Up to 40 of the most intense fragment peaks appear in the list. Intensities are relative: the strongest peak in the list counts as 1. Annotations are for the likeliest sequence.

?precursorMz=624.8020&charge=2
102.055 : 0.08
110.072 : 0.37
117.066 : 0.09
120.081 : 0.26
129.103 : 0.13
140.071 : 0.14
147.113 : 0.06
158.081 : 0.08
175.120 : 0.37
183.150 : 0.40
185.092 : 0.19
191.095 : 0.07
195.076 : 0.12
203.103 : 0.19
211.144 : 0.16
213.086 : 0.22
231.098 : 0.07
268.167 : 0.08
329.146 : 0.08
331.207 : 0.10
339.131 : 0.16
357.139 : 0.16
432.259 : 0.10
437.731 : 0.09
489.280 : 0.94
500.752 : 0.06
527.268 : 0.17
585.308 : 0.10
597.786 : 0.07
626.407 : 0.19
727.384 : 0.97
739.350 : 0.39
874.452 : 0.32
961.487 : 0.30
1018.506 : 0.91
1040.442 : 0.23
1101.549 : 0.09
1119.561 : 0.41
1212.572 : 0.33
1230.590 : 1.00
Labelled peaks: 175.120 [y1 +R]; 331.207 [y3 +GV]; 432.259 [y4 +T]; 489.280 [y5 +G]; 727.384 [y7 +TH]; 874.452 [y8 +F]; 437.731 [y8++]; 961.487 [y9 +S]; 1018.506 [y10 +G]; 1119.561 [y11 +T]; 231.098 [b2 +ET]; 500.752 [y10-H2O++]; 1101.549 [y11-H2O]; 213.086 [b2-H2O]; 357.139 [b4-H2O]; 102.055 [a1]; 203.103 [a2]; 110.072 [immonium H]; 120.081 [immonium F]
First choice: ETGSFTHGTGVR
P(correct): 99%
Modifications: none | Elemental formula: C52H81N17O19 | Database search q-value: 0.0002 | From protein: Nucleotidyltransferase (SRIMR7_00015, A0ABY3YRL9) | Location: 49-60 | Protein's organism: Streptomyces rimosus | Measured neutral mass: 1247.589 Da | Order not fixed by the main ion series: T6-H7, G10-V11

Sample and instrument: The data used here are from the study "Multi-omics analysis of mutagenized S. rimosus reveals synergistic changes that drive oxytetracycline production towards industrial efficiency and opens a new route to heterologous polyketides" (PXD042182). Source species: Streptomyces rimosus subsp. rimosus. Sample conditions: material: cells. Digestion of the proteins employed trypsin. The measurements were made on Q Exactive HF. Fragments with a clear isotope pattern were recalculated as singly charged ions.